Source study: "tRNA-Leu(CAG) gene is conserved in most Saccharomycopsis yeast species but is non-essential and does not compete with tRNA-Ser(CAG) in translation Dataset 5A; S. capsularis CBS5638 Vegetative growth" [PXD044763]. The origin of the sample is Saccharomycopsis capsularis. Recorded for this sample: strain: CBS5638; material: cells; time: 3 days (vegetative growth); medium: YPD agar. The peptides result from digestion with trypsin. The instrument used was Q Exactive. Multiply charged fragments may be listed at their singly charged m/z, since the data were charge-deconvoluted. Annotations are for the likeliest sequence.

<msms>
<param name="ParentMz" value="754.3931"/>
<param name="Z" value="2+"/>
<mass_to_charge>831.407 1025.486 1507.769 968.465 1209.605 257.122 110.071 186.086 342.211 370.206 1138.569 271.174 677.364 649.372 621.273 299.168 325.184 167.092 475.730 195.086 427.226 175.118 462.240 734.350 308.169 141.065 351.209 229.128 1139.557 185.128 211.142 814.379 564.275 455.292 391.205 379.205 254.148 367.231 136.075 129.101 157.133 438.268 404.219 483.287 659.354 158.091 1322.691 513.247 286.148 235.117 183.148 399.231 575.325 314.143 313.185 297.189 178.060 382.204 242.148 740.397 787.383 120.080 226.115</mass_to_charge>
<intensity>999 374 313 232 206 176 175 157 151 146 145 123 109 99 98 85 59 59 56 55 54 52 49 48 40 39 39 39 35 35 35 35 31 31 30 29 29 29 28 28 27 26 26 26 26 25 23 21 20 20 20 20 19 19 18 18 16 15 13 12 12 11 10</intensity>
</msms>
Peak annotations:
ion	m/z
y1	175.118
y4	404.219
y6	621.273
y7	734.350
y8	831.407
y9	968.465
y10	1025.486
y10++	513.247
y11	1138.569
y12	1209.605
y13	1322.691
b3	186.086
b4	299.168
b5	370.206
b6	483.287
b8	677.364
y2-NH3	229.128
y3-NH3	286.148
y8-NH3	814.379
y9-H2O++	475.730
b8-H2O	659.354
a3	158.091
a4	271.174
a5	342.211
a6	455.292
a8	649.372
parent	1507.769
int(AI-CO)	157.133
int(GH-CO)	167.092
int(PL-CO)	183.148
int(AI)	185.128
int(GH)	195.086
int(PL)	211.142
int(HP)	235.117
int(GAI)	242.148
int(LGH)	308.169
int(GAIA)	313.185
int(ALGH)	379.205
H immonium	110.071
Call: GGAIALGHPLGC(cam)TGAR (0.99)
Mods: carbamidomethylation on C12 | Calculated mass: 1506.7725 Da | Error: -0.6 ppm | Share of listed intensity explained: 84% | Cleavages seen: 10 of 15 | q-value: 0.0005